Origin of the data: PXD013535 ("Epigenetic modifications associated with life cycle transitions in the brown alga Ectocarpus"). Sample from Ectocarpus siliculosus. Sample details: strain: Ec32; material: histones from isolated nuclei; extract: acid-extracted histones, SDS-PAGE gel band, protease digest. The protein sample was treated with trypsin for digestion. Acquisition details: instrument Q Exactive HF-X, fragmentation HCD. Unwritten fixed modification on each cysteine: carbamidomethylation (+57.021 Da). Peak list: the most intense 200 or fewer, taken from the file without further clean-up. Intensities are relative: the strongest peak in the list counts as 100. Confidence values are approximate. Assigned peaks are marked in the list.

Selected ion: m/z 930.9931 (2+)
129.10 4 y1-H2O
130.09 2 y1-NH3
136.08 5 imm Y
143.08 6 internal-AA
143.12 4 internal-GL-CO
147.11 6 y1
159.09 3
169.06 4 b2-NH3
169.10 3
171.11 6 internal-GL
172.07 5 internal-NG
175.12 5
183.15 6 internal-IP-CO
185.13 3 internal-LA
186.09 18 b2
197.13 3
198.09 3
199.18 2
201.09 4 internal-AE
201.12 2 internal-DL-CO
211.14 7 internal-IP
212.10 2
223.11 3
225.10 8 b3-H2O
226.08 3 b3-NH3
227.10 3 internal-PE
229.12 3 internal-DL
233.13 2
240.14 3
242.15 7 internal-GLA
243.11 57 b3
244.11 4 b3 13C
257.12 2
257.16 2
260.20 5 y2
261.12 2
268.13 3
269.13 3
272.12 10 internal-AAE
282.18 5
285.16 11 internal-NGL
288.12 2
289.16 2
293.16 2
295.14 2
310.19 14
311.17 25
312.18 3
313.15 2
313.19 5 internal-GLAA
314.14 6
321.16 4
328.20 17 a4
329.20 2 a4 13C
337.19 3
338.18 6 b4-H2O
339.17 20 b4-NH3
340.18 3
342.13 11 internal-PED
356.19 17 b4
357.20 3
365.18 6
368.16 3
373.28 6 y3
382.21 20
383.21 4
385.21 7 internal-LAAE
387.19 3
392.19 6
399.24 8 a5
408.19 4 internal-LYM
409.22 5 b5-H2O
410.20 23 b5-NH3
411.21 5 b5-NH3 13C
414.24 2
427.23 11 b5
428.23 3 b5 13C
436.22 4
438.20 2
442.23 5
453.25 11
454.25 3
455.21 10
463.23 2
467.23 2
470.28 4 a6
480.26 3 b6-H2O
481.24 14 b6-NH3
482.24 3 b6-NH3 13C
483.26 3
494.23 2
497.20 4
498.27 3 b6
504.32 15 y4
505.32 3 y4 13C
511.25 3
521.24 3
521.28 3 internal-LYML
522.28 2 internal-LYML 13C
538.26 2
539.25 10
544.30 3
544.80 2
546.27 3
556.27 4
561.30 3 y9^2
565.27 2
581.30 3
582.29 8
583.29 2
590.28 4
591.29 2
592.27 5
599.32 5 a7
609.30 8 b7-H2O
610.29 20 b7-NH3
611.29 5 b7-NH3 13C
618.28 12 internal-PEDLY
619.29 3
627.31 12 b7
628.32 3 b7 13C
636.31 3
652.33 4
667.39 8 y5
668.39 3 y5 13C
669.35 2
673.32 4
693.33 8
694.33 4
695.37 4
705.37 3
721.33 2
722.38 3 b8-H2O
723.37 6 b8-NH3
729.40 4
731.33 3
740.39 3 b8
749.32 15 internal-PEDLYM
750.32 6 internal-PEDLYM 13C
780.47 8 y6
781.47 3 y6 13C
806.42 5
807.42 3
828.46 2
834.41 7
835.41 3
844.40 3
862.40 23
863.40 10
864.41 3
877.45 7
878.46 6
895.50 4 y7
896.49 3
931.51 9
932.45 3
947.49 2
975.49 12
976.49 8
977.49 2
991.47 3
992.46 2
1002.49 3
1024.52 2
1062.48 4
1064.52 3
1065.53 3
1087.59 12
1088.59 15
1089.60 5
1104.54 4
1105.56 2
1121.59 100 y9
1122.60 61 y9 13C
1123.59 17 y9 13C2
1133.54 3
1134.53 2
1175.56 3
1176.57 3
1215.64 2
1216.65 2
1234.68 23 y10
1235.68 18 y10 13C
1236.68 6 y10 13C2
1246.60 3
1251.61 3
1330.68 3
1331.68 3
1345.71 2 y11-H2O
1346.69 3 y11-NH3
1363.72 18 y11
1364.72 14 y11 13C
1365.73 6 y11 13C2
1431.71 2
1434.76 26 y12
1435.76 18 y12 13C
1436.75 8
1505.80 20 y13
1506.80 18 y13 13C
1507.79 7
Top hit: ANGLAAEIPEDLYMLIK 95%
Elemental formula: C84H137N19O26S; Calculated monoisotopic mass: 1859.9703 Da; Backbone bonds with an ion: 14 of 16; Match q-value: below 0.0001; Residues whose order the peaks leave open: A1-N2, P9-E10